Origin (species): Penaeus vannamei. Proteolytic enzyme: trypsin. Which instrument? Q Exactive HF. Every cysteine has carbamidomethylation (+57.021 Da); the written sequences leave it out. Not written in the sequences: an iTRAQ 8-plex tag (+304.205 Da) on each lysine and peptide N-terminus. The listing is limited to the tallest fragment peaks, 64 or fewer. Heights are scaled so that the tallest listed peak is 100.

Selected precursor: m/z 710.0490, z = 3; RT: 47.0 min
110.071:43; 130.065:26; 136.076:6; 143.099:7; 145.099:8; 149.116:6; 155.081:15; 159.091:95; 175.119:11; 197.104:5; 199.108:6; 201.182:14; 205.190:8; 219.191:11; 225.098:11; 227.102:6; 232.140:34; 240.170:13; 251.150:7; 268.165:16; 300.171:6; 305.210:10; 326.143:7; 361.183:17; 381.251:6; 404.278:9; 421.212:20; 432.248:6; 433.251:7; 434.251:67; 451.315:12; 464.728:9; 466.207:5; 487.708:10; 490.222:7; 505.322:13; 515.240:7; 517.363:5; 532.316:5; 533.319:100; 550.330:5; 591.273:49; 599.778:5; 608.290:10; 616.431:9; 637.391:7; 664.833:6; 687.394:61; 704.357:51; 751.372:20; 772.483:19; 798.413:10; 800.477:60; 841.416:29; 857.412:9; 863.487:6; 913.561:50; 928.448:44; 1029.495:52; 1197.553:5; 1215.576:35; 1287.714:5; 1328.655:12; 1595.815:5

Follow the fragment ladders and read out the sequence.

Precursor record: m/z 710.0490 | charge 3+ | neutral mass 2127.125 Da.

Starting from water plus a proton (19.018), the y series reads from the C-terminus:
y1 175.119: +156.101 = R
y2 232.140: +57.021 = G
y3 361.183: +129.043 = E
y4 490.222: +129.039 = E
y5 591.273: +101.051 = T
y6 704.357: +113.084 = L/I
y7 841.416: +137.059 = H
y8 928.448: +87.032 = S
y9 1029.495: +101.047 = T
y10 1215.576: +186.081 = W
y11 1328.655: +113.079 = L/I
y(n) 1595.815: +267.160 = an open gap
Going from the last y ion to the whole peptide (MH+): 532.32 = a gap that could be D + L/I, or E + V, or M + P, after taking off the terminal +304.21

Take a proton (1.007) as the start and read the b series from the N-terminus:
b1 434.251: +433.244 = E with the terminal +304.21
b2 533.319: +99.068 = V
b4 687.394: +154.075 = a gap that could be G + P
b5 800.477: +113.083 = L/I
b6 913.561: +113.084 = L/I
b(n) 1287.714: +374.153 = an open gap

That gives EV[gap 154.075]LLWTSHLTEEGR; these steps do not settle the rest. Leu and Ile weigh the same, so both are written L.

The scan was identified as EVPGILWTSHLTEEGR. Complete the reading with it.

154.075 Da is PG, whose residues add up to 154.074.
Total: 2127.127 Da calculated, 2127.125 Da from the precursor.

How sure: 99%
Annotated peaks:
immonium H 110.071
int PG 155.081
immonium W 159.091
y1 175.119
int SH-CO 197.104
int SH 225.098
y2 232.140
int HL 251.150
int PGI 268.165
int LW 300.171
intact tag 305.210
int TSH 326.143
y3 361.183
int PGIL 381.251
y7(2+) 421.212
b1 434.251
y8(2+) 464.728
y4 490.222
b2 533.319
y5 591.273
y10-NH3(2+) 599.778
y10(2+) 608.290
y11(2+) 664.833
b4 687.394
y6 704.357
a5 772.483
y14(2+) 798.413
b5 800.477
y7 841.416
b6 913.561
y8 928.448
y9 1029.495
y10-H2O 1197.553
y10 1215.576
b9 1287.714
y11 1328.655
y14 1595.815